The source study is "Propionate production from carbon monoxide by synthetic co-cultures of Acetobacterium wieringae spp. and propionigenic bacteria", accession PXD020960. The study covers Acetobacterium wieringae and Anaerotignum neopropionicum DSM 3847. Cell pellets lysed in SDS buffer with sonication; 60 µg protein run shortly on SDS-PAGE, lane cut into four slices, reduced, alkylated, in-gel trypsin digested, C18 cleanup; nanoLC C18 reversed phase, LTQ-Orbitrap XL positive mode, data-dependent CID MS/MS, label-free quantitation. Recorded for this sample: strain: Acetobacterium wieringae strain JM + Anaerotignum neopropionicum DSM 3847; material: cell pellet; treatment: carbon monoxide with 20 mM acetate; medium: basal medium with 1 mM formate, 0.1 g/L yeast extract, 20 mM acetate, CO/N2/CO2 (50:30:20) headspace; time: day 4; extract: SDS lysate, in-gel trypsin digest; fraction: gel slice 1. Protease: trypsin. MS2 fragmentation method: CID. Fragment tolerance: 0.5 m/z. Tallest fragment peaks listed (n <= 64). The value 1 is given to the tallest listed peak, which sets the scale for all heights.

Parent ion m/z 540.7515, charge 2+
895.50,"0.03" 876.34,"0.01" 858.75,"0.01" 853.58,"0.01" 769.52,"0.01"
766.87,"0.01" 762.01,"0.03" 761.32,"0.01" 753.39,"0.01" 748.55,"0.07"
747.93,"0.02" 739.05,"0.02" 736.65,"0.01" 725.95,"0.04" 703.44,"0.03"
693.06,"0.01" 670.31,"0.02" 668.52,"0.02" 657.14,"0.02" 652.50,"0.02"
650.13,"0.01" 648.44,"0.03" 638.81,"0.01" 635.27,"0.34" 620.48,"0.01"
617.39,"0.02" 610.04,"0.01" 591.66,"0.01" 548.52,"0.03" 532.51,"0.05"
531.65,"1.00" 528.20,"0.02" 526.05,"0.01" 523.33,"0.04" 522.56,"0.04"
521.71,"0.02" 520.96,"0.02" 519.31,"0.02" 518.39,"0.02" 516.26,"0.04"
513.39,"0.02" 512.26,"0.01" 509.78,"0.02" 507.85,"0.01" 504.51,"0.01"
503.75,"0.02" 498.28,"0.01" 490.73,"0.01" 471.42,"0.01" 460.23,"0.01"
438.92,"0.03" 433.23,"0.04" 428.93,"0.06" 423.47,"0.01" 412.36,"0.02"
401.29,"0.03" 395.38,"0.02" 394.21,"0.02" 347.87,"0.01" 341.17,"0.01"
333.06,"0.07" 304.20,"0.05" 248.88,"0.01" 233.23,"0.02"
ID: QGFISDEER (near certain, 99%)
Mods: none
Molecular formula: C45H69N13O18
Calculated mass: 1079.4884 Da
Mass error: +0.1 ppm
Share of listed intensity explained: 62%
Bond coverage: 5 of 8
Protein's organism: Acetobacterium wieringae
Measured neutral mass: 1079.488 Da
Identified fragments: 304.20 [y2], 333.06 [b3], 433.23 [y3], 516.26 [b5-NH3], 531.65 [prec-H2O(2+)], 617.39 [y5-H2O], 635.27 [y5], 648.44 [b6], 748.55 [y6], 895.50 [y7]